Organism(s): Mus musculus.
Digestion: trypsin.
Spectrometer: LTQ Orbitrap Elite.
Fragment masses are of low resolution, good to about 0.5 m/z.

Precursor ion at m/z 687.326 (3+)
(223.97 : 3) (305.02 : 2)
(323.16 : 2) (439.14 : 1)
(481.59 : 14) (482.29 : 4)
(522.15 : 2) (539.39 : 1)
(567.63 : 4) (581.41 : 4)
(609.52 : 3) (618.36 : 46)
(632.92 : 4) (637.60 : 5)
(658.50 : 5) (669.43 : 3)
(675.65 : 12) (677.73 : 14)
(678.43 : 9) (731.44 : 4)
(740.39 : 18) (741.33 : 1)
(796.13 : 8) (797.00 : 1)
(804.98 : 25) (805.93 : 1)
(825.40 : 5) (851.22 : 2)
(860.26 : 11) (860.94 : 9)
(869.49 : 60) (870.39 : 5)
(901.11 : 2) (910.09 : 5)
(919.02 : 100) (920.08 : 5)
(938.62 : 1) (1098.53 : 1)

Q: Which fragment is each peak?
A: 919.02 -> y18++; 869.49 -> y17++; 618.36 -> y13++; 804.98 -> y16++; 740.39 -> y15++; 481.59 -> y10++; 675.65 -> y14++; 860.26 -> y17-H2O++; 796.13 -> y9 or y16-H2O++; 825.40 -> b7; 910.09 -> y18-H2O++; 658.50 -> y19+++; 632.92 -> b11++; 581.41 -> b5; 567.63 -> y12++; 731.44 -> y15-H2O++; 223.97 -> b2; 323.16 -> b3

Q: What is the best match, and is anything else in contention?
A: SK(+8)VEEEDTGDR(+10)PGASGAGNR(+10) 99%

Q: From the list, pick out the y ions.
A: y10, y12, y13, y14, y15, y16, y17, y18 and y19.

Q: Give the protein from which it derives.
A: EH domain binding protein 1-like 1 (Ehbp1l1, E9QP49), residues 376 to 395.

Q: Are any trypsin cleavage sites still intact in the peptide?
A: Zero missed sites.